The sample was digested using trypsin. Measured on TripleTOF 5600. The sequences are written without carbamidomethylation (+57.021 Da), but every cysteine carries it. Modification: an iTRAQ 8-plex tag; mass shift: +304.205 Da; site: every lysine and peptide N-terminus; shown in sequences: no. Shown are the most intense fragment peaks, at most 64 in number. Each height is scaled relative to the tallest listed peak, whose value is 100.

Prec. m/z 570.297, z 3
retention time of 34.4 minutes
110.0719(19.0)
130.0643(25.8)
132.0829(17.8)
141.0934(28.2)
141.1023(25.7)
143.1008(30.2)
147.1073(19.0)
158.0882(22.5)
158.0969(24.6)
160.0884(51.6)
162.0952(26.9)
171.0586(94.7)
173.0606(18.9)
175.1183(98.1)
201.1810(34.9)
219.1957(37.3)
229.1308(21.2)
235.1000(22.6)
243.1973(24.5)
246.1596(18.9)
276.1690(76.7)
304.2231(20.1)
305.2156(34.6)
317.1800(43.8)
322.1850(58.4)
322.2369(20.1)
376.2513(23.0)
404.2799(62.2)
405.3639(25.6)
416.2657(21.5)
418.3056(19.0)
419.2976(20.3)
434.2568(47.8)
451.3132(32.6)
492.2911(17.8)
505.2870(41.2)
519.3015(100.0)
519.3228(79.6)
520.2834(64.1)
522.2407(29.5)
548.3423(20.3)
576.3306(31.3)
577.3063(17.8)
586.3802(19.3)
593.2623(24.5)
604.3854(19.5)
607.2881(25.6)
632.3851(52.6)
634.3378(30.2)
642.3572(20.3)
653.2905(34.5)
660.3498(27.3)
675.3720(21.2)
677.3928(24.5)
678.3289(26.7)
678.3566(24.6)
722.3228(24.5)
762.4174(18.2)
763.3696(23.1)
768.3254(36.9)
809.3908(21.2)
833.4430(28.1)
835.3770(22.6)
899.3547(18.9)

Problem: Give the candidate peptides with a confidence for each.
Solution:
1. VDILENQAMDTR (99%)

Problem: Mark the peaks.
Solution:
175.1183,y1
276.1690,y2
404.2799,b1
519.3015,b2
522.2407,y4
593.2623,y5
604.3854,a3
632.3851,b3
835.3770,y7

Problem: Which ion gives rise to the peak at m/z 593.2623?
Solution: The ion observed at m/z 593.2623 is y5. It represents the last 5 residues (AMDTR), charge 1+.

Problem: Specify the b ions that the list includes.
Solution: b1, b2 and b3.

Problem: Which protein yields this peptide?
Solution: Glutathione S-transferase Mu 2 (Gstm2, P15626), residues 97 to 108.

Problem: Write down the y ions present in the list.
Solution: y1, y2, y4, y5 and y7.